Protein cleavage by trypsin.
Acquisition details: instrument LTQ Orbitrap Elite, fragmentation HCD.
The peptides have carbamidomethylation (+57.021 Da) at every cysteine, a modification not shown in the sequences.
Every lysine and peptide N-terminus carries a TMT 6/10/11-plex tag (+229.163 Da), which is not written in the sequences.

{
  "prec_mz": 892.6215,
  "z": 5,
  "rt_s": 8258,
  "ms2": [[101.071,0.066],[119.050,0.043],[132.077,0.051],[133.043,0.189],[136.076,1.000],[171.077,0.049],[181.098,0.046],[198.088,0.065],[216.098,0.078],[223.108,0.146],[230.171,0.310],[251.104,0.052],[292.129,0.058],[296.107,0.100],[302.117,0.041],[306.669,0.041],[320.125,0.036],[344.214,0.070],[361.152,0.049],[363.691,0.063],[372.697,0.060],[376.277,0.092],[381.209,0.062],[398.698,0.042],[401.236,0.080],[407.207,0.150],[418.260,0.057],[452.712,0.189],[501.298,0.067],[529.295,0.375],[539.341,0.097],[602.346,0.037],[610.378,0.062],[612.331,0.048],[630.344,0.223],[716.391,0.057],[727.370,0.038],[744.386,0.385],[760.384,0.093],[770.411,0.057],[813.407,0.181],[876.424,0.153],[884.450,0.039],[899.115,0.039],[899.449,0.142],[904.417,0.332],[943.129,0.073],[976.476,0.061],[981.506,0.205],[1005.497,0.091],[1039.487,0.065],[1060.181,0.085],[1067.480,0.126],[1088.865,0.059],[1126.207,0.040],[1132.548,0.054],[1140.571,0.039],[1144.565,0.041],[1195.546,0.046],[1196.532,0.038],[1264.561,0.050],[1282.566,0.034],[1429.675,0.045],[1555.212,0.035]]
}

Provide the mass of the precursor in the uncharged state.
Neutral mass: 4458.071 Da; formula: (m/z − 1.00728) × 5.

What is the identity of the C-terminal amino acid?
K = lysine.

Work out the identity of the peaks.
376.28 [y1], 539.34 [y2], 610.38 [y3], 770.41 [y4], 884.45 [y5], 981.51 [y6], 1144.57 [y7], 760.38 [y15^3], 899.12 [y19^3], 976.48 [y21^3], 1005.50 [y22^3], 344.21 [b1], 401.24 [b2], 529.30 [b3], 630.34 [b4], 744.39 [b5], 904.42 [b6], 1067.48 [b7], 1195.55 [b8], 1282.57 [b9], 612.33 [b4-H2O], 1264.56 [b9-H2O], 501.30 [a3], 602.35 [a4], 716.39 [a5], 876.42 [a6], 1039.49 [a7], 198.09 [int TN-H2O], 216.10 [int TN], 223.11 [int SY-CO], 251.10 [int SY], 292.13 [int YQ], 101.07 [Imm-Q], 133.04 [Imm-C(cam)], 136.08 [Imm-Y], 230.17 [tag ion]

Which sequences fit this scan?
NGQTNCYQSYSTMSITDCRETGSSKYPNCAYK - very high, 99%